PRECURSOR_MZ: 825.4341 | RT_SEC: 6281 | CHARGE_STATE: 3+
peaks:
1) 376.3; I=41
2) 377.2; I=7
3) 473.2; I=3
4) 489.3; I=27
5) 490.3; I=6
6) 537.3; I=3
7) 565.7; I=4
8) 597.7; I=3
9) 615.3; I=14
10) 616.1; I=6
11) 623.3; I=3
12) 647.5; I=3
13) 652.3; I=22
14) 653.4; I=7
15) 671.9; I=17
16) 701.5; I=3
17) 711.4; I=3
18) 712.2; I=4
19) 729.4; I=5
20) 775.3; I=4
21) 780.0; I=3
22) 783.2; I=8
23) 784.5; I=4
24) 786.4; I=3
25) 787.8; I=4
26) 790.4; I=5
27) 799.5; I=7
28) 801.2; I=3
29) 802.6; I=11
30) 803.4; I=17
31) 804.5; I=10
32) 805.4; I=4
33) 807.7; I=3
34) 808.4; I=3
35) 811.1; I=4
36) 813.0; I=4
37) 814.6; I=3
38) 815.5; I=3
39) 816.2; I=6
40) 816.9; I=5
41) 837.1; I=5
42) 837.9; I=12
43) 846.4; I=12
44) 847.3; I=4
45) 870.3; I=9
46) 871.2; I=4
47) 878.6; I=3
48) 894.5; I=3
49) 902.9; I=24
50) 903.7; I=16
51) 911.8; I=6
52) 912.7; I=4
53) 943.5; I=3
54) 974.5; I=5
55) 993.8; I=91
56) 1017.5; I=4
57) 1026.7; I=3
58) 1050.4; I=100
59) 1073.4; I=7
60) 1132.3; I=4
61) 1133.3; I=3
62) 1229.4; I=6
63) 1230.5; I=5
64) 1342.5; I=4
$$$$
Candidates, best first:
- [TMT6plex]-GEDLDSQVGVIDFSMYLK[TMT6plex] (prob. 99%)
Modified residues: a TMT 6/10/11-plex tag on the N-terminus and a TMT 6/10/11-plex tag on K18
Molecular formula: C105[13C]8H178N22[15N]2O35S
Calculated mass: 2473.2816 Da
Mass error: -0.5 ppm
Bonds covered: 11 of 17
Measured neutral mass: 2473.280 Da
Order not fixed by the main ion series: G1-Q7
What each peak is:
ion	m/z
b17 2+	1050.4
b16 2+	993.8
y1	376.3
y2	489.3
b15-H2O 2+	902.9
y3	652.3
b13 2+	803.4
b11 2+	671.9
b10 2+	615.3
b6 or b14 2+	846.4
y5	870.3
y4	783.2
y1 isotope	377.2
b8	1073.4
y3 isotope	653.4
b15 2+	911.8
y2 isotope	490.3
b10	1229.4
b7	974.5
b12 2+	729.4
b10 isotope	1230.5
b11	1342.5
b9 2+	565.7
y5 isotope	871.2
y6	1017.5
y10 2+	701.5

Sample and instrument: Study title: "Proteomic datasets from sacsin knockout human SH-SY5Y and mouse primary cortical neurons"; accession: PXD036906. Sample species: Mus musculus. The enzyme used for digestion was trypsin. Fragmentation technique: CID. MS2 resolution: low (0.5 m/z tolerance).